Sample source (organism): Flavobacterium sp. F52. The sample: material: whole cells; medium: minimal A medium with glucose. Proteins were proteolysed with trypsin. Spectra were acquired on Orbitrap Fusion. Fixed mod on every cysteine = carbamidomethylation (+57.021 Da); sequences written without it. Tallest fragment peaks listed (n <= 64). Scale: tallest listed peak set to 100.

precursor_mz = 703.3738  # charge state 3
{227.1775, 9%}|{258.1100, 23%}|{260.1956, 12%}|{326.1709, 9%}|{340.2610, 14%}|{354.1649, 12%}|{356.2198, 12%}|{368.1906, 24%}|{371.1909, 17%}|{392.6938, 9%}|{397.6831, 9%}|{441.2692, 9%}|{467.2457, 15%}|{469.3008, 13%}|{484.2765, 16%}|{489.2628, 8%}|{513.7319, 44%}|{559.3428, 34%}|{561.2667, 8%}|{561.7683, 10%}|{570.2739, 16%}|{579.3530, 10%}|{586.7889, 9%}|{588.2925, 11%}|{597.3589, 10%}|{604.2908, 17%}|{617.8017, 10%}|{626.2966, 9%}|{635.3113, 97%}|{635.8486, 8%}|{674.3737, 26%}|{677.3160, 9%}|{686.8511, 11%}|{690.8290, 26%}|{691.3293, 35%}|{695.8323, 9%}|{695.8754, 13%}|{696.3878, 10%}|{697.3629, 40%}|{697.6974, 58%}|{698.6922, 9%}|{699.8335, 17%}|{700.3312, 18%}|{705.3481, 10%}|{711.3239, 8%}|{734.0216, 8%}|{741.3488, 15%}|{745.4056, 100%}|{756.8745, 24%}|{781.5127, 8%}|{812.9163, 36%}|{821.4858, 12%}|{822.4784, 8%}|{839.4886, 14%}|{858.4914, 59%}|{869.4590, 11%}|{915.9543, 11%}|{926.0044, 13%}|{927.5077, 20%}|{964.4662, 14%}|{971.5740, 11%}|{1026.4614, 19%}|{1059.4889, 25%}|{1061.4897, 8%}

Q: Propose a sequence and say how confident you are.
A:
1. QEILLLEPIGGGFHN[Deamidated]GGDLK (98%)

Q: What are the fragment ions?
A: 258.11 [b2]; 260.20 [y2]; 340.26 [int ILL]; 354.16 [b3-17]; 356.22 [int EIL]; 371.19 [b3]; 467.25 [b4-17]; 469.30 [int EILL]; 484.28 [b4]; 489.26 [y5]; 579.35 [b5-18]; 586.79 [y12^2]; 597.36 [b5]; 604.29 [y6]; 635.31 [y13^2]; 690.83 [y14-18^2]; 691.33 [y14-18^2 isotope]; 697.36 [precursor-18^3]; 697.70 [precursor-17^3]; 699.83 [y14^2]; 700.33 [y14^2 isotope]; 741.35 [y7]; 812.92 [y16^2]; 839.49 [b7]; 869.46 [y17^2]; 915.95 [b18-18^2]; 926.00 [y18^2]; 1059.49 [y11]

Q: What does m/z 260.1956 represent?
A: Ion: y2. m/z: 260.1956. Corresponds to the last 2 residues (LK), charge 1+.

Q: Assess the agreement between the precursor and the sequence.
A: The error is +2.2 ppm, given a calculated m/z of 703.3723.

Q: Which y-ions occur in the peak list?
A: y2, y5, y6, y7, y11, y12, y13, y14, y16, y17 and y18.

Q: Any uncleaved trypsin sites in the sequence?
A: No site was missed.